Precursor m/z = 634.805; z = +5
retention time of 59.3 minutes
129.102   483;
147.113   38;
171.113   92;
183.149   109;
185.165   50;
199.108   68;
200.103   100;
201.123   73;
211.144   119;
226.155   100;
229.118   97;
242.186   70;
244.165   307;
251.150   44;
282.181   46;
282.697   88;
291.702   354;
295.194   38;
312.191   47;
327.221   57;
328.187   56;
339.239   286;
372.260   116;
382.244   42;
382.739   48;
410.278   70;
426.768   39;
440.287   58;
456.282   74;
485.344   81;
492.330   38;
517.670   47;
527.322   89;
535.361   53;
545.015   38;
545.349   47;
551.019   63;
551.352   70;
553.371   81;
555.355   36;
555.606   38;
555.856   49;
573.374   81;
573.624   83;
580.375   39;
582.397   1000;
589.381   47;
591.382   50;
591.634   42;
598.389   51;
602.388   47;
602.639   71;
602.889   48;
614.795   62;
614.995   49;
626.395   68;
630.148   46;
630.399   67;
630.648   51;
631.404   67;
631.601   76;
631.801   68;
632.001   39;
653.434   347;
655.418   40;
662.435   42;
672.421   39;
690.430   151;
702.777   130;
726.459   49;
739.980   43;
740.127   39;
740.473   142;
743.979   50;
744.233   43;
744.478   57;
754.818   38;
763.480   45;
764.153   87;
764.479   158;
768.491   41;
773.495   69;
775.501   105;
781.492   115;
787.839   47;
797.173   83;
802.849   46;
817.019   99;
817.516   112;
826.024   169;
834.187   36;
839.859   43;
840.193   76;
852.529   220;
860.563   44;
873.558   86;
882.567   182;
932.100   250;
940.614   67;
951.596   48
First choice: TPLKIHPLVRLPLATIVKDLVAQAPLKPK - 0.99
Modifications: none; Monoisotopic mass: 3168.9842 Da; Share of listed intensity explained: 76%; Taxon: Homo sapiens; Neutral mass: 3168.989 Da; Residues whose order the peaks leave open: T1-P2, P7-R10, L11-L13, K18-D19
Matched peaks: y5+ at 582.397, y1-H2O+ at 129.102, y5++ at 291.702, y6+ at 653.434, y2+ at 244.165, int. PLK at 339.239, b17++ at 932.100, y8+ at 852.529, b16++ at 882.567, b15++ at 826.024, b6+ at 690.430, b20+++ at 740.473, b19+++ at 702.777, int. PL at 211.144, y3+ at 372.260, y7+ at 781.492, b15-NH3++ at 817.516, int. PL-CO at 183.149, b14++ at 775.501, y2-H2O+ at 226.155, int. AQ at 200.103, b15-H2O++ at 817.019, int. DL at 229.118, a2+ at 171.113, b16-H2O++ at 873.558, b22+++ at 797.173, y4+ at 485.344, b5+ at 553.371, b23+++ 13C at 840.193, precursor-NH3^5 13C at 631.601, int. IVKD at 456.282, int. DL-CO at 201.123, int. LK at 242.186, int. APLK at 410.278, b15+++ 13C at 551.352, b21+++ at 773.495, b2+ at 199.108, precursor-NH3^5 13C2 at 631.801, b11-NH3++ at 626.395, precursor-NH3^5 at 631.404, b15+++ at 551.019, b4+ at 440.287, y6++ at 327.221, int. DLV at 328.187, b5-H2O+ at 535.361, y7-NH3++ at 382.739, y9+ at 951.596, b3+ at 312.191, int. PLKIH at 589.381, int. PLA at 282.181, int. IH at 251.150, b13++ at 739.980, b23+++ at 839.859, a6+ at 662.435, y19+++ at 672.421, y8++ at 426.768, precursor-NH3^5 13C3 at 632.001, y1+ at 147.113, int. LKIH at 492.330

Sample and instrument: The sample was sourced from Homo sapiens. Protein digestion was performed with trypsin. Ions fragmented via HCD.